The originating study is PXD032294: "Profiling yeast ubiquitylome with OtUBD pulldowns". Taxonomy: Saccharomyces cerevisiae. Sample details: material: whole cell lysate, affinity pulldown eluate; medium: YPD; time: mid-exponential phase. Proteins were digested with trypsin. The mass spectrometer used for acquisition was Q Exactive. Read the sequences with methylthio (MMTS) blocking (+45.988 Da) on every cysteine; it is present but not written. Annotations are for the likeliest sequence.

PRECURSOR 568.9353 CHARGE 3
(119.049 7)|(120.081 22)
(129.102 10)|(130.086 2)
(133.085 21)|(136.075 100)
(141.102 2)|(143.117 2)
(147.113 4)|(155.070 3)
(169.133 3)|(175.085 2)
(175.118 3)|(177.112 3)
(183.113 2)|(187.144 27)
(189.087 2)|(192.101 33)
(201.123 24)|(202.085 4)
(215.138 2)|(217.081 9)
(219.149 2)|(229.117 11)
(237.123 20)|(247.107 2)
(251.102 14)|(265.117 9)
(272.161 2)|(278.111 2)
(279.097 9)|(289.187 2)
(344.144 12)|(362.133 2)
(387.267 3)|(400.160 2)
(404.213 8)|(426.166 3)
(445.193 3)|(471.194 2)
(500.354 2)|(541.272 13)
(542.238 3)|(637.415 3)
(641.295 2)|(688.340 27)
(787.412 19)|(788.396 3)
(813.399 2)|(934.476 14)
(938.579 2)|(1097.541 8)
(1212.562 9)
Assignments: y1 = 147.113; y3 = 289.187; y4 = 404.213; y5 = 541.272; y6 = 688.340; y7 = 787.412; y8 = 934.476; y9 = 1097.541; y10 = 1212.562; b2 = 265.117; y1-H2O = 129.102; y1-NH3 = 130.086; y2-NH3 = 201.123; y3-NH3 = 272.161; b2-H2O = 247.107; b3-H2O = 362.133; a2 = 237.123; TD-CO internal = 189.087; TD internal = 217.081; DI internal = 229.117; DY-CO internal = 251.102; DY internal = 279.097; DID internal = 344.144; FHD internal = 400.160; DYF internal = 426.166; TDID internal = 445.193; FHDA internal = 471.194; imm(F) = 120.081; imm(Y) = 136.075
Assignment: YTDIDYFVFHDAAK (confident, 99%)
Modifications: none
Elemental formula: C81H109N17O24
Explained intensity: 73%
Cleavages seen: 10 of 13
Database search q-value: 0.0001
Taxon: Saccharomyces cerevisiae
Precursor neutral mass: 1703.784 Da
Residues whose order the peaks leave open: Y1-T2, D3-I4